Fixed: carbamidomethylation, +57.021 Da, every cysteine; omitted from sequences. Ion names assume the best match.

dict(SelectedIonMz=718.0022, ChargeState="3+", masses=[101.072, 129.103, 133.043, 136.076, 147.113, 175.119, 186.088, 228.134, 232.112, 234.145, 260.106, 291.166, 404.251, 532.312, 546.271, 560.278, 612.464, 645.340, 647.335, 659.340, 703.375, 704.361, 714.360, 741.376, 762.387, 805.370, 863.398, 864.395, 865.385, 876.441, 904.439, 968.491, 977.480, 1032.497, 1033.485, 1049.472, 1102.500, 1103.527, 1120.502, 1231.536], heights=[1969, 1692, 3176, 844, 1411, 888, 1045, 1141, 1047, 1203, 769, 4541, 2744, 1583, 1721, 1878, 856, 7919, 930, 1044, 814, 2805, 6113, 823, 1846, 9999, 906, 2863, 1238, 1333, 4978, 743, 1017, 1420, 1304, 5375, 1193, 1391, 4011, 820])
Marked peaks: y(1) (147.11), y(2) (234.15), y(3) (291.17), y(4) (404.25), y(5) (532.31), y(6) (647.34), y(7) (704.36), y(8) (864.40), y(10) (1049.47), y(11) (1120.50), b(4) (546.27), b(5) (645.34), b(6) (805.37), b(7) (904.44), b(8) (1032.50), b(9) (1103.53), y(1)-18 (129.10), y(11)-18 (1102.50), y(12)-17 (1231.54), b(6)-64 (741.38), a(7) (876.44), internal-GQ (186.09), internal-VQ (228.13), internal-VC-28 (232.11), internal-VC (260.11), imm Q (101.07), imm C(cam) (133.04)
Peptide call: M(ox)REIVCVQAGQCGN(deam)QIGSK
Conf.: probable
Close rivals: M(ox)REIVCVQAGQCGNQ(deam)IGSK (unlikely)
Same sequence; the site is what is uncertain.
Modified residues: oxidation on M1 and deamidation on N14
Elemental formula: C85H146N28O31S3
Calculated monoisotopic mass: 2150.9871 Da
Explained intensity: 78%
Protein's organism: Trypanosoma brucei
Measured neutral mass: 2150.985 Da

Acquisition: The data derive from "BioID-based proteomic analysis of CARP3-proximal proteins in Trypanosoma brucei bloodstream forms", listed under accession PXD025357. Origin (species): Trypanosoma brucei. Experimental condition: material: cells; time: bloodstream form. Protease used: trypsin. MS used: Q Exactive. Multiply charged fragments may be listed at their singly charged m/z, since the data were charge-deconvoluted.